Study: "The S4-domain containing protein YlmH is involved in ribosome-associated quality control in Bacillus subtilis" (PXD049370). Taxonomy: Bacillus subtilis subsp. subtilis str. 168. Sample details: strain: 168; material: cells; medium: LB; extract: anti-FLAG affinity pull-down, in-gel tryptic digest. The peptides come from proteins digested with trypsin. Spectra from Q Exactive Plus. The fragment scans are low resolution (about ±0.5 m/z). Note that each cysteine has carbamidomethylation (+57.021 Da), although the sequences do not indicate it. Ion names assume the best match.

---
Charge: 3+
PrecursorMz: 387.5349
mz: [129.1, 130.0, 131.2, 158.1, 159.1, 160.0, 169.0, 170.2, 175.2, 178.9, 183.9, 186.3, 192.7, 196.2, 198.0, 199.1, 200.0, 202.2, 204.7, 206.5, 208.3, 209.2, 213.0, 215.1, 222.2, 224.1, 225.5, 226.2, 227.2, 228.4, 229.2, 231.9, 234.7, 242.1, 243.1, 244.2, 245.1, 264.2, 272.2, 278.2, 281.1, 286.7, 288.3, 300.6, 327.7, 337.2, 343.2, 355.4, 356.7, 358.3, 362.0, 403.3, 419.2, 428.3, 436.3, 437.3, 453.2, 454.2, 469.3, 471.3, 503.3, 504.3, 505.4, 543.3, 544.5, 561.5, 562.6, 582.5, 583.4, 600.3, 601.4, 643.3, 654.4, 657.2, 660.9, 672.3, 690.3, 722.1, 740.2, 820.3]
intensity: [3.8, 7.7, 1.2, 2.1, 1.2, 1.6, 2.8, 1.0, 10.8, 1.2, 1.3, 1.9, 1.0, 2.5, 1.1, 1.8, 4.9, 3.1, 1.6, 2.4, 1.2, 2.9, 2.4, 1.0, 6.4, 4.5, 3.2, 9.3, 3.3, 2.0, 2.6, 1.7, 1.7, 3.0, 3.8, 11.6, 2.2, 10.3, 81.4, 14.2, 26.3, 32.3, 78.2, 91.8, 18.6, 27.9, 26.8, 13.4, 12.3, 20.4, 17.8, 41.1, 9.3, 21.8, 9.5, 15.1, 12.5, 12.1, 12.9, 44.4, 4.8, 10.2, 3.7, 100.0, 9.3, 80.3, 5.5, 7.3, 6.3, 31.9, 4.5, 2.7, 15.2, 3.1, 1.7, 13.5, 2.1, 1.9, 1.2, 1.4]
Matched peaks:
* 175.2 = y1 +R
* 288.3 = y2 +I
* 403.3 = y3 +D
* 202.2 = y3^2
* 504.3 = y4 +T
* 561.5 = y5 +G
* 281.1 = y5^2
* 690.3 = y6 +E
* 244.2 = b2 +DK
* 358.3 = b3 +N
* 471.3 = b4 +L
* 600.3 = b5 +E
* 300.6 = b5^2
* 437.3 = b8^2 +GTD
* 226.2 = b2-H2O
* 453.2 = b4-H2O
* 428.3 = b8-H2O^2
* 505.4 = y4 isotope
* 562.6 = y5 isotope
* 601.4 = b5 isotope
Peptide: DKNLEGTDIR (prob. 0.99)
Modifications: none
Calculated monoisotopic mass: 1159.5833 Da
Bonds covered: 8 of 9
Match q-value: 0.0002
From protein: DNA topoisomerase 4 subunit B (parE, Q59192)
Residues: 308-317
Measured neutral mass: 1159.583 Da